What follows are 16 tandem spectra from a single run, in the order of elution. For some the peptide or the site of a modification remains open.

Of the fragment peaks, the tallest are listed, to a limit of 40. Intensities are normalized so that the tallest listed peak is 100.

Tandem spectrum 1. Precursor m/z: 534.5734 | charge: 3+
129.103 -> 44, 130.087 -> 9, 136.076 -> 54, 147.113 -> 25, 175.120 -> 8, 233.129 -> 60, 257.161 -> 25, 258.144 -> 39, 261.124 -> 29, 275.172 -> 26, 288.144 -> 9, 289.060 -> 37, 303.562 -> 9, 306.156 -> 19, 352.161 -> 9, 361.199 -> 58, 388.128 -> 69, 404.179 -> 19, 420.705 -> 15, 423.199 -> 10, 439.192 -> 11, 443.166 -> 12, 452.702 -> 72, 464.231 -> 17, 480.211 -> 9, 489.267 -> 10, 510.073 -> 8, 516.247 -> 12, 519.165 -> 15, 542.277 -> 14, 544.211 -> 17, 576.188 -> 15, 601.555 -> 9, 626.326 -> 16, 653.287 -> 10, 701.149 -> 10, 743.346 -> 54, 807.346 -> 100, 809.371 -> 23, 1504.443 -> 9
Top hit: HC[Trioxidation]VMGVTEAHVDQK
P(correct): 90%
Theoretical neutral mass: 1600.6974 Da
Explained peaks: b3 388.128; y1-H2O 129.103; y2-NH3 258.144; b2 289.060; y2 275.172; y1 147.113; y2-H2O 257.161; y7-NH3 809.371; y8++ 464.231; y5 626.326; b5 576.188; b4 519.165; y10++ 542.277; TEAH internal 439.192; y4 489.267; AHVD internal 423.199; y1-NH3 130.087; HVD internal 352.161

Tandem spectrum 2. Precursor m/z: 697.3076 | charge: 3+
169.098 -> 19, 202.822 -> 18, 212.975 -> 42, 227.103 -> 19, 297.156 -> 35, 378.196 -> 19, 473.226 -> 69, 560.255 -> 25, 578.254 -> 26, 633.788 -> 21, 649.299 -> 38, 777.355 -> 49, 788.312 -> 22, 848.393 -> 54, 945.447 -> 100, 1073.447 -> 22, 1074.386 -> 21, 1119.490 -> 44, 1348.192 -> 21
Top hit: GGPGTEDSSLGDAPAQAC[Propionamide]QEK picked at isotope +1
P(correct): 90%
Theoretical neutral mass: 2087.9066 Da
Explained peaks: y8 945.447; y8++ 473.226; y7 848.393; y6 777.355; y5 649.299; PAQ internal 297.156; y4 578.254; y4-H2O 560.255; b9 788.312; b12 1073.447; AP internal 169.098

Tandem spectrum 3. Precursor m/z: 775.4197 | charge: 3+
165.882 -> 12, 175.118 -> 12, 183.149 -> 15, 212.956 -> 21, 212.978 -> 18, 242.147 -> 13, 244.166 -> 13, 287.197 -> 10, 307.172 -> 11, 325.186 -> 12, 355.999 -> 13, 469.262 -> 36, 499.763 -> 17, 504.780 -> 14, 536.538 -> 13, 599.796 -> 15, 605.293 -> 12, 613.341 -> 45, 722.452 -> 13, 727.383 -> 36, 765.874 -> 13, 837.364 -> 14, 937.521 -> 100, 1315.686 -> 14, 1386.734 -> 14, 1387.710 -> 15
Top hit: LQAPGIALGDFLEQLPAERER picked at isotope +1
P(correct): 45%
Explained peaks: y8++ 499.763; y11 1387.710; b2 242.147; y1 175.118

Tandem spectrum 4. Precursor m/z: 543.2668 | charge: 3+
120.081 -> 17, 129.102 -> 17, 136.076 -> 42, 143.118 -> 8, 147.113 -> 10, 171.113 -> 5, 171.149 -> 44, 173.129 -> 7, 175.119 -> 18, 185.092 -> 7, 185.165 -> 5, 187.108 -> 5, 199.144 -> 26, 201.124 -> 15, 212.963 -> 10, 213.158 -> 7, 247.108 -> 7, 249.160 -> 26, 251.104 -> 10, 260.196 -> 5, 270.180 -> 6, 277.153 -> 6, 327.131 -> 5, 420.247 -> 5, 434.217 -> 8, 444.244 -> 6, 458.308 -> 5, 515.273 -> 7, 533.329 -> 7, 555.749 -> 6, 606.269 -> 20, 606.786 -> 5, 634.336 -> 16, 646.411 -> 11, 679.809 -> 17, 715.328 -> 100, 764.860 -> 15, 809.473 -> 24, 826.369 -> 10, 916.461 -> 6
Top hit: VVAFTGDNPASLAGMR and a sodium ion in place of a proton (+21.982 Da), position not fixed by the fragments
P(correct): 90%
Explained peaks: y14++ 715.328; a2 171.149; b2 199.144; y12++ 606.269; y1 175.119; y13++ 679.809; Imm-F 120.081; y6 634.336; SL internal 201.124; y15++ 764.860; b8 826.369; y4 434.217; VA-CO internal 143.118; SL-CO internal 173.129; y9 916.461; y11++ 555.749; b3 270.180; VA internal 171.113

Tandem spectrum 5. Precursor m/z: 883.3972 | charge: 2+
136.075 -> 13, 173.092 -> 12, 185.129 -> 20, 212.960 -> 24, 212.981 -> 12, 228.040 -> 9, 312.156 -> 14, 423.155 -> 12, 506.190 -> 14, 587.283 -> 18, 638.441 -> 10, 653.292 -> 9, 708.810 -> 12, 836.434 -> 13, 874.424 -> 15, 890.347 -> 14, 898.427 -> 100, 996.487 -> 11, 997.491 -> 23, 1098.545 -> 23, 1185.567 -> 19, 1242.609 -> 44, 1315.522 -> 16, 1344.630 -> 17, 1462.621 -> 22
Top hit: SSM[Oxidation]TTGSTVPVDGGFLAT and a sodium ion in place of a proton (+21.982 Da), position not fixed by the fragments
P(correct): 40%
Explained peaks: y9 898.427; y13 1242.609; y10 997.491; y11 1098.545; b15 1462.621; LA internal 185.129; y12 1185.567; b14 1315.522; b5-H2O 506.190; y2-H2O 173.092; b4 423.155

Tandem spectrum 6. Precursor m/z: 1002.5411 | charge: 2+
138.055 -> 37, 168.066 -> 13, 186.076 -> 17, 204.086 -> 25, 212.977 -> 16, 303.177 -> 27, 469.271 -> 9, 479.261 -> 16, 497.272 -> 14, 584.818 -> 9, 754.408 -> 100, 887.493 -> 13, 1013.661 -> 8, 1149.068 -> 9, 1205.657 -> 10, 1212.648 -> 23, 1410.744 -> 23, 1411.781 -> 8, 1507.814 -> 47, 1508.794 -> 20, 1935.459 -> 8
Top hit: LTGGPAPPTPLDTVGLVDQR
P(correct): 90%
Theoretical neutral mass: 2003.0688 Da
Explained peaks: y14++ 754.408; y14 1507.814; y2 303.177; y11 1212.648; y13 1410.744; b6-H2O 479.261; b6 497.272; y8 887.493

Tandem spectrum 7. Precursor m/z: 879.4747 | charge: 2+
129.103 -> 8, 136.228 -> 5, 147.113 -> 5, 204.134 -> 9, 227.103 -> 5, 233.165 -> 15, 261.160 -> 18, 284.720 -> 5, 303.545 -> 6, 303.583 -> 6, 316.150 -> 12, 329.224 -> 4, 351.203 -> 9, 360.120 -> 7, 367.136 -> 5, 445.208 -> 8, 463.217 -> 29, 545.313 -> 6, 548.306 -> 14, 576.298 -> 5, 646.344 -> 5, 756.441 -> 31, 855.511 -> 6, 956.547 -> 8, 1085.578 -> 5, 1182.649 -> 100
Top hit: FLSDIPETVPLSAVNR
P(correct): 90%
Theoretical neutral mass: 1756.9359 Da
Explained peaks: y11 1182.649; y7 756.441; b4 463.217; b2 261.160; a2 233.165; a5 548.306; LSD internal 316.150; b4-H2O 445.208; y9 956.547; y8 855.511; PE internal 227.103; b5 576.298; y10 1085.578

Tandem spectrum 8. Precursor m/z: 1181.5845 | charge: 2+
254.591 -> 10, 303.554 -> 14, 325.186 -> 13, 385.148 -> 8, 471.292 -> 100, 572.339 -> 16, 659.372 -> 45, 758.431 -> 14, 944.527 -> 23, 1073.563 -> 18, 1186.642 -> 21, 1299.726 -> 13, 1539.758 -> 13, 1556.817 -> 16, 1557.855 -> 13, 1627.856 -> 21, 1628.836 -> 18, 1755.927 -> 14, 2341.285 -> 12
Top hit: AGMSMEQAQELLEWVSTPQVK
P(correct): 90%
Theoretical neutral mass: 2361.1345 Da
Explained peaks: y4 471.292; y6 659.372; y8 944.527; y10 1186.642; y14 1627.856; y9 1073.563; y5 572.339; y13 1556.817; y15 1755.927; y7 758.431; y11 1299.726; PQV internal 325.186

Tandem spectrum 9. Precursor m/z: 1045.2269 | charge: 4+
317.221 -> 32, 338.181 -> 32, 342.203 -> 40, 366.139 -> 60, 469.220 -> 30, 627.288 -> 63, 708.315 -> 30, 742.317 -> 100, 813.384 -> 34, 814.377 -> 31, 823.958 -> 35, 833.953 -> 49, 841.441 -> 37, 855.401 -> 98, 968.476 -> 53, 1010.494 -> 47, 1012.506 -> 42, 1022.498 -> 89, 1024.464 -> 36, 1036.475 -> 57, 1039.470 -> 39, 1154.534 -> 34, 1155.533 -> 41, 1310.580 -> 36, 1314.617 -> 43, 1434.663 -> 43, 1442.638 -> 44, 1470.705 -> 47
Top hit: DATGASQGEQTPQGPPTSTPSQDFSFIEDTEILDSAMYR picked at isotope +3
P(correct): 55%
Explained peaks: y6 742.317; y7 855.401; y5 627.288; y8 968.476; y12 1442.638; ILD internal 342.203; y2 338.181; y3 469.220

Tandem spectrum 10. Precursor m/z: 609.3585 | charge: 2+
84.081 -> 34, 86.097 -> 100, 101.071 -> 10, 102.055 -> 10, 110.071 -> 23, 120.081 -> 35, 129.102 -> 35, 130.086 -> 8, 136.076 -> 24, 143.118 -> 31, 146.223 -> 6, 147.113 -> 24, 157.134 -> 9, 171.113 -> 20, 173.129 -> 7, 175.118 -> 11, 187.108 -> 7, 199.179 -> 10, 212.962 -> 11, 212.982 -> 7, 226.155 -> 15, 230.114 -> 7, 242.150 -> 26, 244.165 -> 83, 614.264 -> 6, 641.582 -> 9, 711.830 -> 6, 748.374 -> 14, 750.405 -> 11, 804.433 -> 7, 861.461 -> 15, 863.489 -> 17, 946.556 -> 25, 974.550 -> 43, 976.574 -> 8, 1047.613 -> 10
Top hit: GLALLEELLPK with a sodium ion in place of a proton (+21.982 Da); the site is not settled
P(correct): 90%
Explained peaks: Imm-L/I 86.097; y2 244.165; b9 974.550; y1-H2O 129.102; Imm-K-NH3 84.081; a2 143.118; b3 242.150; a9 946.556; y1 147.113; b2 171.113; y7 863.489; y2-H2O 226.155; b8 861.461; b7 748.374; y6 750.405; y9 1047.613; Imm-E 102.055; y1-NH3 130.086; y8 976.574

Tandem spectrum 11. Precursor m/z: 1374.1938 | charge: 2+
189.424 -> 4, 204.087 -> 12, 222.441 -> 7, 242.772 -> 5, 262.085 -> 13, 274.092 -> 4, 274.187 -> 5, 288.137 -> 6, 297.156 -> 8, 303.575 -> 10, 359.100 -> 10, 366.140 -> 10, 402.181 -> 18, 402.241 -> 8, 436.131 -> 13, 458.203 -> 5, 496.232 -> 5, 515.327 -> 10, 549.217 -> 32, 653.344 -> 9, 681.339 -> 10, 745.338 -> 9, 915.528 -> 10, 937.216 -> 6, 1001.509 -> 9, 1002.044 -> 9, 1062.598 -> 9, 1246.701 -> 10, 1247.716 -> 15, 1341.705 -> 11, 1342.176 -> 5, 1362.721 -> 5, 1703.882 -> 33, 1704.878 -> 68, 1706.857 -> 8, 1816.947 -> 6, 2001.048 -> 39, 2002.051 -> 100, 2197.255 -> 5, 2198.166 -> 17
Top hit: IC[Propionamide]NM[Oxidation]PVPSLPNMDAIFSEALLQVR picked at isotope +2
P(correct): 80%
Other possibilities: IC[Propionamide]NM[Oxidation]PVPSLPN[Deamidated]MDAIFSEALLQVR picked at isotope +1 [15%]
Explained peaks (top candidate): y18 isotope 2002.051; y15 isotope 1704.878; y18 2001.048; y15 1703.882; b4 549.217; b3 402.181; C[Propionamide]NM[Oxidation] internal 436.131; b6-CH4SO 681.339; y8 915.528; y4 515.327; y11 1246.701; b6 745.338; y9 1062.598; y3 402.241; b2 288.137; y16 1816.947; y2 274.187; NM[Oxidation]PV internal 458.203

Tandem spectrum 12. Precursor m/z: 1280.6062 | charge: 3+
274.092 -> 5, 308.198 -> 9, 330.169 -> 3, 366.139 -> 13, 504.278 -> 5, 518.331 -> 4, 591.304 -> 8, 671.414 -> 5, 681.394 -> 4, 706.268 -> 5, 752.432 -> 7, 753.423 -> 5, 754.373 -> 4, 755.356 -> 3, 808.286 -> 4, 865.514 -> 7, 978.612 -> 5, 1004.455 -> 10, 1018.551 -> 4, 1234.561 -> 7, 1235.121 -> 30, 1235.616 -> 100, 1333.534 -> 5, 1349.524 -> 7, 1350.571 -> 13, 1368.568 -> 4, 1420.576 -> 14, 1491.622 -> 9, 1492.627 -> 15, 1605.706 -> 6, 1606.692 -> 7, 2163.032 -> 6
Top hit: TENTDYTEIDSVPPLPLYALLAADDDSYYSSLER picked at isotope +3
P(correct): 60%
Explained peaks: y22++ isotope 1235.616; y22++ 1235.121; y13 isotope 1492.627; y12 1420.576; b12-H2O 1350.571; y8 1004.455; y13 1491.622; y5 591.304; y11 1349.524; y4 504.278; b6-H2O 706.268; PPLPL internal 518.331; PPLPLY internal 681.394; b7-NH3 808.286; b12 1368.568; y6 754.373

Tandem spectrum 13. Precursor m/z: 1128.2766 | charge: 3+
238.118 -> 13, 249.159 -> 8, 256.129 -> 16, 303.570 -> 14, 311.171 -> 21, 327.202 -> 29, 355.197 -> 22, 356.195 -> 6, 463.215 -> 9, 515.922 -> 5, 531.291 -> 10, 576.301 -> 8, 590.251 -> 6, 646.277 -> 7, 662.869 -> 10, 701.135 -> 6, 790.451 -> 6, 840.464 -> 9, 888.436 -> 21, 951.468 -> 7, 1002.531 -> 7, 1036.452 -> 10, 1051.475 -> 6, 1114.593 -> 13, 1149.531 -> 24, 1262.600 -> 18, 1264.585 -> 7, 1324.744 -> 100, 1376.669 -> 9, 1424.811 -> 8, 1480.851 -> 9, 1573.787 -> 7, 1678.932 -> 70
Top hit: YLEGISDEEIINITLPTGVPILLELDENLR picked at isotope +1
P(correct): 90%
Theoretical neutral mass: 3380.7967 Da
Explained peaks: y11 1324.744; y15 1678.932; b10 1149.531; PTGV internal 355.197; y7 888.436; b11 1262.600; PTG internal 256.129; PTG-H2O internal 238.118; y9 1114.593; y11++ 662.869; b9 1036.452; y4 531.291; b12 1376.669; y13 1480.851; b4 463.215; a2 249.159; b5 576.301; b14-NH3 1573.787

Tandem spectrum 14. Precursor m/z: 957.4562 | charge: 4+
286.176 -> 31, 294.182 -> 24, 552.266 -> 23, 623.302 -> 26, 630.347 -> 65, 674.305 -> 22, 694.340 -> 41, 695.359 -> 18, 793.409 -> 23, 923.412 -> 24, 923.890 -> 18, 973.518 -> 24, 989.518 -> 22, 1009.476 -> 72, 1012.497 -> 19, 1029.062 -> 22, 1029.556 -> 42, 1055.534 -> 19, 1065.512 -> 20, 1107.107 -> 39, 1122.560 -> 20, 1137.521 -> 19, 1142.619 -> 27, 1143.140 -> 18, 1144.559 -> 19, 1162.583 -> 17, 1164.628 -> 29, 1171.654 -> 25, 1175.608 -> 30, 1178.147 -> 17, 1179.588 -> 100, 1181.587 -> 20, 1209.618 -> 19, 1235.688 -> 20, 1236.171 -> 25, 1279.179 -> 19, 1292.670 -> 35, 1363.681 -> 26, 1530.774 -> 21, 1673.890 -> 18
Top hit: EFFN[Deamidated]YAGEISKEEEDGLVAWFALGIDTVAAEEFK picked at isotope +1
P(correct): 85%
Other possibilities: EFFNYAGEISKEEEDGLVAWFALGIDTVAAEEFK picked at isotope +2 [5%]
Theoretical neutral mass: 3824.7985 Da
Explained peaks (top candidate): y11 1179.588; y9 1009.476; y6 694.340; y12 1292.670; y5 623.302; y2 294.182; y7 793.409; y4 552.266; y10 1122.560; b16++ 923.890

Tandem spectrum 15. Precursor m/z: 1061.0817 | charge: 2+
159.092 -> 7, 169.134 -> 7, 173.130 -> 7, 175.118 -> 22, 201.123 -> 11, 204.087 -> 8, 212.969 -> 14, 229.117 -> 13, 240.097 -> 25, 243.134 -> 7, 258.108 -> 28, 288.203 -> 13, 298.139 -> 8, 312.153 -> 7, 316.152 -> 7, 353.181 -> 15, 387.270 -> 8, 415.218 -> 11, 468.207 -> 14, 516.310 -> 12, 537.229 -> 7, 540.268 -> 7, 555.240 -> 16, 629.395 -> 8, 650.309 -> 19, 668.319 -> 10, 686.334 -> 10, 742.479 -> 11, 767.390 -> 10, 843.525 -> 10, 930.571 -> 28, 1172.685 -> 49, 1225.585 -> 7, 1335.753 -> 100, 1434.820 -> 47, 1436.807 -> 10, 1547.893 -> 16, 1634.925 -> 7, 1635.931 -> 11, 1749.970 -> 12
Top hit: EQLDSLVYLESTILEVLR picked at isotope +1
P(correct): 99%
Theoretical neutral mass: 2119.1413 Da
Explained peaks: y11 1335.753; y10 1172.685; y12 1434.820; y8 930.571; b2 258.108; b2-H2O 240.097; y1 175.118; b5-H2O 555.240; y13 1547.893; b3-H2O 353.181; b4-H2O 468.207; LD internal 229.117; y2 288.203; y15 1749.970; y4 516.310; y14 isotope 1635.931; SL internal 201.123; DSLV internal 415.218; y6 742.479; y7 843.525; b6-H2O 668.319; b7-H2O 767.390; b6 686.334; LDS-H2O internal 298.139; y3 387.270; y5 629.395; y14 1634.925; LE internal 243.134; SL-CO internal 173.130; LDS internal 316.152

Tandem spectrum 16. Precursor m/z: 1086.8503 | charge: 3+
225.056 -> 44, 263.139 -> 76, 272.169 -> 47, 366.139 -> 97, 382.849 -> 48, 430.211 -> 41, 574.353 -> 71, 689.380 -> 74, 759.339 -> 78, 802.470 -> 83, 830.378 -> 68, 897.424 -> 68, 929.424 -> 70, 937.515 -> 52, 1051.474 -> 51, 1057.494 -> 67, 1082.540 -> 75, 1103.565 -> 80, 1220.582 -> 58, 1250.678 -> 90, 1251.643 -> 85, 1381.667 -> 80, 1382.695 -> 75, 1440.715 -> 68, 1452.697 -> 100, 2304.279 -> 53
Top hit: LEDAMQAAVQYQDTLQAMFDWLDNTVIK picked at isotope +1
P(correct): 55%
Other possibilities: LEDAMQAAVQYQ[Deamidated]DTLQAMFDWLDNTVIK [15%]; LEDAMQAAVQYQDTLQ[Deamidated]AMFDWLDNTVIK [15%]
Explained peaks (top candidate): y12 1452.697; y7 802.470; y9 1103.565; y11 1381.667; b7 759.339; y6 689.380; y5 574.353; b9 929.424; b8 830.378; b10 1057.494; b11 1220.582

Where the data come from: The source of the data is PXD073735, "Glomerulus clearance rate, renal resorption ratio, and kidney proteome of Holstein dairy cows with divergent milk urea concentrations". The sample derives from Bos taurus. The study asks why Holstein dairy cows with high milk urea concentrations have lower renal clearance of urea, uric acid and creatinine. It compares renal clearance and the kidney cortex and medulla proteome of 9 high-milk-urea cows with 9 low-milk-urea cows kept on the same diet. Experimental condition: strain: German Holstein; material: kidney cortex and medulla; medium: total mixed ration, 15% crude protein. The protease here was trypsin. Spectra from Q Exactive HF.